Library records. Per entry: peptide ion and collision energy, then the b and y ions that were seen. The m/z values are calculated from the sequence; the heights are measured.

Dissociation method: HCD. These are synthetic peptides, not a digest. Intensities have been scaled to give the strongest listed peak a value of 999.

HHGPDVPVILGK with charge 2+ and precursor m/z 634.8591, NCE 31
(147.113,265) y(1); (204.134,489) y(2); (275.125,999) b(2); (317.218,403) y(3)
(370.677,204) b(7)++; (420.212,158) b(8)++; (430.302,157) y(4); (476.754,35) b(9)++
(533.296,119) b(10)++; (544.226,80) b(5); (566.330,696) y(11)++; (626.424,275) y(6)
(643.295,286) b(6); (725.492,98) y(7); (740.347,153) b(7); (839.416,342) b(8)
(937.572,165) y(9); (952.500,246) b(9); (994.593,682) y(10); (1065.584,127) b(10)
(1131.652,48) y(11)

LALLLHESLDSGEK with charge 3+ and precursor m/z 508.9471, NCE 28
(147.113,44) y(1); (185.128,272) b(2); (298.213,89) b(3); (333.177,13) y(3)
(411.297,14) b(4); (420.209,108) y(4); (501.230,218) y(9)++; (535.236,30) y(5)
(557.772,225) y(10)++; (614.314,251) y(11)++; (648.320,25) y(6); (670.856,999) y(12)++
(706.375,693) y(13)++; (735.352,63) y(7); (864.395,103) y(8); (1001.453,81) y(9)
(1114.537,34) y(10); (1227.622,6) y(11)

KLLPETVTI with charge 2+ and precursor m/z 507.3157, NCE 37
(132.102,628) y(1); (233.150,999) y(2); (242.186,62) b(2); (341.710,12) b(6)++
(355.270,450) b(3); (433.266,9) y(4); (452.323,48) b(4); (581.366,154) b(5)
(659.361,27) y(6); (682.413,354) b(6); (781.482,240) b(7); (882.529,43) b(8)

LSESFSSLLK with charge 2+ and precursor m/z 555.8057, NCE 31
(147.113,324) y(1); (201.123,756) b(2); (260.197,171) y(2); (330.166,37) b(3)
(347.710,37) y(6)++; (373.281,67) y(3); (417.198,43) b(4); (455.748,39) y(8)++
(460.313,119) y(4); (547.345,339) y(5); (651.298,28) b(6); (694.413,295) y(6)
(781.445,792) y(7); (851.415,33) b(8); (910.488,848) y(8); (997.520,999) y(9)

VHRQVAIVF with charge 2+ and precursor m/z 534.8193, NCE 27
(166.086,419) y(1); (237.135,13) b(2); (265.155,266) y(2); (310.685,31) b(5)++
(346.204,504) b(6)++; (393.236,23) b(3); (402.746,999) b(7)++; (452.280,547) b(8)++
(485.285,32) y(8)++; (620.363,42) b(5); (691.400,294) b(6); (804.484,774) b(7)
(832.504,50) y(7); (903.552,156) b(8)

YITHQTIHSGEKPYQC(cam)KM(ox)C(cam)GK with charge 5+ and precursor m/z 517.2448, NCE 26
(147.113,361) y(1); (204.134,111) y(2); (258.134,71) b(4)++; (277.155,999) b(2)
(364.165,128) y(3); (372.687,84) b(6)++; (378.202,92) b(3); (396.505,478) y(9)+++
(465.905,95) b(12)+++; (497.759,165) b(8)++; (515.261,194) b(4); (530.235,752) y(13)+++
(545.728,129) y(8)++; (575.922,837) y(14)+++; (594.254,837) y(9)++; (613.616,145) y(15)+++
(634.307,260) b(11)++; (689.985,539) y(17)+++; (691.339,163) b(17)+++; (698.354,156) b(12)++
(794.849,296) y(13)++